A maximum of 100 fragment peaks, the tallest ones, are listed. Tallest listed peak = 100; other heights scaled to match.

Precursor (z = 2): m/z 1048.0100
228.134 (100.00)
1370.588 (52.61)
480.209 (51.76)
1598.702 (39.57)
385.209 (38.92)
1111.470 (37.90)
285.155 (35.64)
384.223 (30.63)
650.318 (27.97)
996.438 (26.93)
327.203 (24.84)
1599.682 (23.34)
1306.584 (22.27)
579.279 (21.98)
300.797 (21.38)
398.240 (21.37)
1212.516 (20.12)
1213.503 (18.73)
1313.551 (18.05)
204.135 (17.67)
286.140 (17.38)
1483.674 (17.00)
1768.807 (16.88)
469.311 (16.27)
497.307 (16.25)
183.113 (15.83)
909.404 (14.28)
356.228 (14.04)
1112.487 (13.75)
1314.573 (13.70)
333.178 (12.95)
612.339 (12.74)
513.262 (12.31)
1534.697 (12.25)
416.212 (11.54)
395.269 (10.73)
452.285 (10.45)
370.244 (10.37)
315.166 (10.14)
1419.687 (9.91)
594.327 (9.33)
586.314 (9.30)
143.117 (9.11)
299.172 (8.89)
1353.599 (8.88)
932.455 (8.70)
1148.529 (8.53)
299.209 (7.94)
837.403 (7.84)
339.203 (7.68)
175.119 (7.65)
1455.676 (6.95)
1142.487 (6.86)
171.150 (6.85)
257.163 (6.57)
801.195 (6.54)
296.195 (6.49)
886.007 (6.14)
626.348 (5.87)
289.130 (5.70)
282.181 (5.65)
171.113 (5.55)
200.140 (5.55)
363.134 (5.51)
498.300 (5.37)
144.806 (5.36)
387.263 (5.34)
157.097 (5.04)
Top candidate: GAVVGIDLGTTN(deam)SC(cam)VAVM(ox)EGK, probability 0.99
Theoretical neutral mass: 2093.9973 Da; Precursor mass error: +3.9 ppm; Matched intensity: 68%; Bonds covered: 16 of 20; Organism: Rattus norvegicus; Precursor neutral mass: 2094.005 Da
Fragment ions:
m/z 204.135: y2
m/z 333.178: y3
m/z 480.209: y4
m/z 579.279: y5
m/z 650.318: y6
m/z 909.404: y8
m/z 996.438: y9
m/z 1111.470: y10
m/z 1212.516: y11
m/z 1313.551: y12
m/z 1370.588: y13
m/z 1483.674: y14
m/z 1598.702: y15
m/z 1768.807: y17
m/z 228.134: b3
m/z 327.203: b4
m/z 384.223: b5
m/z 497.307: b6
m/z 612.339: b7
m/z 315.166: y3-H2O
m/z 416.212: y4-CH4SO
m/z 586.314: y6-CH4SO
m/z 1148.529: y11-CH4SO
m/z 1306.584: y13-CH4SO
m/z 1534.697: y15-CH4SO
m/z 594.327: b7-H2O
m/z 200.140: a3
m/z 299.209: a4
m/z 356.228: a5
m/z 469.311: a6
m/z 143.117: AV-CO internal
m/z 157.097: VG internal
m/z 171.113: AV internal
m/z 286.140: GID internal
m/z 385.209: VGID internal

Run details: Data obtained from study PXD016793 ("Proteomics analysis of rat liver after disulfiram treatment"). The analysed material came from Rattus norvegicus. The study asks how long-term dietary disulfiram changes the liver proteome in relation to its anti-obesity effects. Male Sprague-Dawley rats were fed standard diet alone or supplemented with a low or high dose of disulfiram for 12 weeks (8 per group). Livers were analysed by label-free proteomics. Recorded for this sample: strain: Sprague-Dawley; material: liver; treatment: disulfiram; dose: 100 mg/kg body weight; medium: standard diet; time: 12 weeks. Enzyme: trypsin. Instrument: Q Exactive; fragmentation: HCD.